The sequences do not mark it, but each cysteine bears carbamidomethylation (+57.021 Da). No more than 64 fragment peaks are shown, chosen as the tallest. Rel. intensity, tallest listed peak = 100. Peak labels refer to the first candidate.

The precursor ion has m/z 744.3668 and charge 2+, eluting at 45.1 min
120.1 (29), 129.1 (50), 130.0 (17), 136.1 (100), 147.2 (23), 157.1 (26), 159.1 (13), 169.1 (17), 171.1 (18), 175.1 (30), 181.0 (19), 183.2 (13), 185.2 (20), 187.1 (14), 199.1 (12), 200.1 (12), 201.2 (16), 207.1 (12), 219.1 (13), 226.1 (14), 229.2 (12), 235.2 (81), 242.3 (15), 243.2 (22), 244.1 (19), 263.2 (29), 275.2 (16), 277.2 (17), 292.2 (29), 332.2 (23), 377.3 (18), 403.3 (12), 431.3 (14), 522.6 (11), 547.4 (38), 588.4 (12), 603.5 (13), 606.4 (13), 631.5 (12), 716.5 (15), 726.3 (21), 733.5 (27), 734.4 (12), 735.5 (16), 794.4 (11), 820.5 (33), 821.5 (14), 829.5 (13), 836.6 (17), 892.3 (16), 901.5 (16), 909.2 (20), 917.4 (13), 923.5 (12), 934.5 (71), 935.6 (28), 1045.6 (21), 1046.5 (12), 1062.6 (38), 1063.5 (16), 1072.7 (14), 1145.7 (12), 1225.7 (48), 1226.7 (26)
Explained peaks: 175.1 is y1; 377.3 is y3; 547.4 is y5; 733.5 is y6; 820.5 is y7; 934.5 is y8; 1062.6 is y9; 1225.7 is y10; 263.2 is b2; 157.1 is y1-18; 716.5 is y6-17; 1045.6 is y9-17; 923.5 is b7-18; 235.2 is a2; 735.5 is precursor-18^2; 159.1 is imm. W; 734.4 is y6 iso1; 821.5 is y7 iso1; 935.6 is y8 iso1; 1046.5 is y9-17 iso1; 1063.5 is y9 iso1; 1226.7 is y10 iso1
Peptide call: YVYQNSWGLTTR (99%)
Chemical formula: C68H98N18O20
Error: -1.0 ppm
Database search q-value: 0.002
Protein: Bifunctional glutamate/proline--tRNA ligase (A0A913YA95)
Residues: 1221-1232
Observed mass: 1486.719 Da

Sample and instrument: Source organism: Exaiptasia diaphana. Sample conditions: material: host tissue fraction (symbionts removed). The proteins had been digested by trypsin. For these measurements the instrument was Orbitrap Fusion Lumos and fragmentation was done by HCD. Fragments were measured at unit resolution, so match them within 0.5 m/z.